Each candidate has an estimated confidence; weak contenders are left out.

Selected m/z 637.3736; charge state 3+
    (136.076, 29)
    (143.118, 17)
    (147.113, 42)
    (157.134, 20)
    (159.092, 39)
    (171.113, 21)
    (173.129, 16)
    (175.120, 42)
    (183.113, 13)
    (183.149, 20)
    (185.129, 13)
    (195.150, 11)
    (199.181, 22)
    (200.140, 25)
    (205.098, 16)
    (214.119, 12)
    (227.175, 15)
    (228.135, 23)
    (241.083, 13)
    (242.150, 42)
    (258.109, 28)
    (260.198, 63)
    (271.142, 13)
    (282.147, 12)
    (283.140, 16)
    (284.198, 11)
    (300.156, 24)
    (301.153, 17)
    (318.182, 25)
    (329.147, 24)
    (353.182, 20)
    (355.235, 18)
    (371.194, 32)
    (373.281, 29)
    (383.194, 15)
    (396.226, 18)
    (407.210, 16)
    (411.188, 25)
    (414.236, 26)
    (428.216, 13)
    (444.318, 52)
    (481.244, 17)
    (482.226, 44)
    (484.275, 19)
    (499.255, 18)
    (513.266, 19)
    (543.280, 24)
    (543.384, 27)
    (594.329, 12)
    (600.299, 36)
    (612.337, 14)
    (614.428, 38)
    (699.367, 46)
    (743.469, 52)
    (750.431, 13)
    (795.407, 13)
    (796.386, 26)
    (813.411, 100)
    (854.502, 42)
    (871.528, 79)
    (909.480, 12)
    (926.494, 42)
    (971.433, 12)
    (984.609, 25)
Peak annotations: y1 +K 147.113; y2 +L 260.198; y3 +I 373.281; y4 +A 444.318; y5 +V 543.384; y6 +A 614.428; y7 +E 743.469; y8 +Q 871.528; y9 +L 984.609; b3 +DGK 301.153; b4 +I 414.236; b5 +E 543.280; b6 +G 600.299; b7 +V 699.367; b8 +N 813.411; b8^2 407.210; b9 +L 926.494; y8-NH3 854.502; b3-H2O 283.140; b4-H2O 396.226; b8-H2O 795.407; b8-NH3 796.386; internal AV-CO 143.118; internal AI-CO 157.134; internal AV 171.113; internal AI 185.129; internal LL-CO 199.181; internal NL-CO 200.140; internal VN 214.119; internal LL 227.175; internal NL 228.135; internal LQ 242.150; internal QE 258.109; internal GVN 271.142; internal IEG-H2O 282.147; internal VAI 284.198; internal IEG 300.156; internal QEA 329.147; internal LQE-H2O 353.182; internal LLQ 355.235; internal LQE 371.194; internal QEAV 428.216; internal LLQE 484.275
Sequences that fit:
1. DGKIEGVNLLQEAVAILK [0.99]
Calculated monoisotopic mass: 1909.0884 Da | Bond coverage: 15 of 17 | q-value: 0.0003 | From protein: AsmA domain-containing protein (NITMOv2_0201, A0A0K2G6P0) | Position in protein: 381-398 | Protein's organism: Nitrospira moscoviensis | Order not fixed by the main ion series: D1-K3

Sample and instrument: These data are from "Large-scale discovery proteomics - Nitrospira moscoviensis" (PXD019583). In terms of species, the sample is from Nitrospira moscoviensis. Sample details: strain: M-1; genome: NZ_CP011801.1; material: cells; medium: NOB mineral salts medium with nitrite; setting: membrane bioreactor, steady state; extract: membrane protein fraction (DDM solubilised). The peptides come from proteins digested with trypsin. Measurements were performed with Q Exactive as the instrument.